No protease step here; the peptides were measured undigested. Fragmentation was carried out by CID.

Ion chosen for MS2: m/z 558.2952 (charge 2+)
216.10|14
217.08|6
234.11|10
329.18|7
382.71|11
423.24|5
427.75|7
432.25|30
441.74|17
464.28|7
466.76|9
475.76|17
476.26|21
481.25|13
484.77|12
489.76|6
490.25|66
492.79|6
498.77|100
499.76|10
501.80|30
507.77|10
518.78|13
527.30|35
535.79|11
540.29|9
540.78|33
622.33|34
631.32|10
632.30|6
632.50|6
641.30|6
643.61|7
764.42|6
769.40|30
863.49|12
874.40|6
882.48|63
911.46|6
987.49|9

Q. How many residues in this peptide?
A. Number of residues: 9.

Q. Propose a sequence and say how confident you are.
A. KLNEHFLNT
Estimated confidence: confident

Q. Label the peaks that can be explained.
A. 216.10 = y2-H2O, 217.08 = y2-NH3, 234.11 = y2, 329.18 = y3-H2O, 441.74 = b7++, 489.76 = b8-H2O++, 490.25 = b8-NH3++, 498.77 = b8++, 622.33 = b5, 631.32 = y5, 769.40 = b6, 874.40 = y7, 882.48 = b7, 987.49 = y8